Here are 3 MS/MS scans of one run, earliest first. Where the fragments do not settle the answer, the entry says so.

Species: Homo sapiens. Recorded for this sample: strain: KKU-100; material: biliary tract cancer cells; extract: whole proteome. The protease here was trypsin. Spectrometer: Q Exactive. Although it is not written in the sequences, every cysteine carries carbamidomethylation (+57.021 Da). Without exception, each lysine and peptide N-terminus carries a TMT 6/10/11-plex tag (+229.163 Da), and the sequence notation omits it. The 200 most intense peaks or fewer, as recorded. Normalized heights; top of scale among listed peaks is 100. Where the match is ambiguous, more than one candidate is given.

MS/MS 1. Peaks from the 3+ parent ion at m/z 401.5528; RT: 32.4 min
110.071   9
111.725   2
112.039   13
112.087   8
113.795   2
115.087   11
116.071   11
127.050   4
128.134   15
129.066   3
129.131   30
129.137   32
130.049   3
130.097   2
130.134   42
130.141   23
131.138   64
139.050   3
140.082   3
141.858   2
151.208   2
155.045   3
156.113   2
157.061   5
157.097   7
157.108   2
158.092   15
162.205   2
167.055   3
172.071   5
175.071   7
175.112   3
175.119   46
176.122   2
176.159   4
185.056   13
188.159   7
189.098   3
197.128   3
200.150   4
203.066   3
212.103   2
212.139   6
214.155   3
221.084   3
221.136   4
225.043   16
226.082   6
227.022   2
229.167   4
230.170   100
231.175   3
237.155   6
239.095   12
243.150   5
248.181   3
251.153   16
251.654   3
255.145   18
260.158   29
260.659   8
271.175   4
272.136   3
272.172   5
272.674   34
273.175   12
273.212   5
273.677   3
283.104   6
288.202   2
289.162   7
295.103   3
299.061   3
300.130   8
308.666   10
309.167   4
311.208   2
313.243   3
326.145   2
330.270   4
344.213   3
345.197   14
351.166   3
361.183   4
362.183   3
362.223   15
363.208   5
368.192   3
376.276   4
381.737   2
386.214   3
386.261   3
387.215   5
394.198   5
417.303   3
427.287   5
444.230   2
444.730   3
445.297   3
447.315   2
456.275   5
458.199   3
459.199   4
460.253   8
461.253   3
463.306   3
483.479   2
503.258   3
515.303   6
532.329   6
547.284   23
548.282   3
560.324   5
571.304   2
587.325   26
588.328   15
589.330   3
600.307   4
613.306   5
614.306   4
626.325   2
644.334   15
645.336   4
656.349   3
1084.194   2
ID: unassigned
Neutral mass: 1201.637 Da

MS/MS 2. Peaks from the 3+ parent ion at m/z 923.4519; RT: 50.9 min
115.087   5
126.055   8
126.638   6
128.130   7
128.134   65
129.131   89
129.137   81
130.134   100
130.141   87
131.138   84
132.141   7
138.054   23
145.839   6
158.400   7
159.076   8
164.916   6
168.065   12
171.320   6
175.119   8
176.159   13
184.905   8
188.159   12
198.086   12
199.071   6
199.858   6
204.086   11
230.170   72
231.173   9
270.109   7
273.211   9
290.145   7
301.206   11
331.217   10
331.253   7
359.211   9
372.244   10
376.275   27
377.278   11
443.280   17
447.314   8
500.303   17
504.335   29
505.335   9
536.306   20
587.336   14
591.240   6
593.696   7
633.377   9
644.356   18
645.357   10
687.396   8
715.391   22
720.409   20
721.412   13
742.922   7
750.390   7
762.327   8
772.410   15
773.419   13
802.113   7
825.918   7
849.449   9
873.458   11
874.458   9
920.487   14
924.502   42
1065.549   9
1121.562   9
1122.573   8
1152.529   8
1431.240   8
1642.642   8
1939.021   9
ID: no reliable match
Neutral mass: 2767.334 Da

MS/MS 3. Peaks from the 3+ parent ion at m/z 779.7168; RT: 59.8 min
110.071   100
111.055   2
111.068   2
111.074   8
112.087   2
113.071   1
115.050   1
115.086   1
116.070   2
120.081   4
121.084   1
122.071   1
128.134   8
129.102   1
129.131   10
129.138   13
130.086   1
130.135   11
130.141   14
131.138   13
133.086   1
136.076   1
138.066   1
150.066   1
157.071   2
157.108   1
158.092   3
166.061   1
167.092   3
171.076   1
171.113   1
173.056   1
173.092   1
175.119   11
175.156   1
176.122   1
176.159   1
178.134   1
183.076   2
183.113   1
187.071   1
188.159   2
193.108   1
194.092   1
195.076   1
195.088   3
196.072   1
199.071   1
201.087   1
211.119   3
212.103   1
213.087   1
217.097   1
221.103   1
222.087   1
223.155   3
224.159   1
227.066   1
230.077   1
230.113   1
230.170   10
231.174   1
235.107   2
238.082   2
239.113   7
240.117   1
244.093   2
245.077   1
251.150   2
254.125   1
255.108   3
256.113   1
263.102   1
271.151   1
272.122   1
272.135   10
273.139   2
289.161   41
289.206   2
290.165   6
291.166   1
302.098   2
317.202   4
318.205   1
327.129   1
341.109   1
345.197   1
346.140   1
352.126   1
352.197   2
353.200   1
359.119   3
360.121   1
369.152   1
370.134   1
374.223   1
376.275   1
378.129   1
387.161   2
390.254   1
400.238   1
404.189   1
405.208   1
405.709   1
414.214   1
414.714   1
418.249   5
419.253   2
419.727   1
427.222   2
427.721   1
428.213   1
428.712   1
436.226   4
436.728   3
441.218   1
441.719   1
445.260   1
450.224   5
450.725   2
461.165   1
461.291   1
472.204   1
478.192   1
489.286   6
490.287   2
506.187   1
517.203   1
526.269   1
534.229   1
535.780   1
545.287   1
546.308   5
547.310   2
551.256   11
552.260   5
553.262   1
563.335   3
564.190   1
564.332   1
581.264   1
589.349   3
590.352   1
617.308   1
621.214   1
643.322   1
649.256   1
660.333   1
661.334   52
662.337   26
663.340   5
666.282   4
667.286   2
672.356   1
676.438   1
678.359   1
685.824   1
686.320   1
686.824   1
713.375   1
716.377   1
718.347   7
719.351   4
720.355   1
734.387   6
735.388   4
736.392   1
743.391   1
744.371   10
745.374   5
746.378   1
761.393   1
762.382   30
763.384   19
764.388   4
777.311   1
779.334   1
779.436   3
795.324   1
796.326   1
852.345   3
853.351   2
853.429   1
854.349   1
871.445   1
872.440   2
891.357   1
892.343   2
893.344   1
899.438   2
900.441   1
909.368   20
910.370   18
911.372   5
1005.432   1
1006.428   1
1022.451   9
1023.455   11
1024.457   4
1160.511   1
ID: DRCPLSSSSLEIPDDFGGR
Confidence: low, 40%
Neutral mass: 2336.129 Da
Fragment assignments: y1 +R at 175.119, y3 +GG at 289.161, y4 +F at 436.226, y5 +D at 551.256, y6 +D at 666.282, b1 +D at 345.197, b2++ +R at 251.150, b3 +C at 661.334, y1-H2O at 157.108, y1-NH3 at 158.092, y3-H2O at 271.151, y3-NH3 at 272.135, y5-NH3 at 534.229, y6-NH3 at 649.256, b3-H2O at 643.322, a1 at 317.202, DDF internal at 378.129, immonium R-NH3 at 112.087, immonium F at 120.081, tag ion at 230.170, tag reporter at 128.134, tag reporter at 129.131, tag reporter at 129.138, tag reporter at 130.135, tag reporter at 130.141, tag reporter at 131.138, immonium F isotope at 121.084, y1 isotope at 176.122, tag ion isotope at 231.174, y3-NH3 isotope at 273.139, y3 isotope at 290.165, y3 2nd isotope at 291.166, a1 isotope at 318.205, y5 isotope at 552.260, y5 2nd isotope at 553.262, b3 isotope at 662.337, b3 2nd isotope at 663.340, y6 isotope at 667.286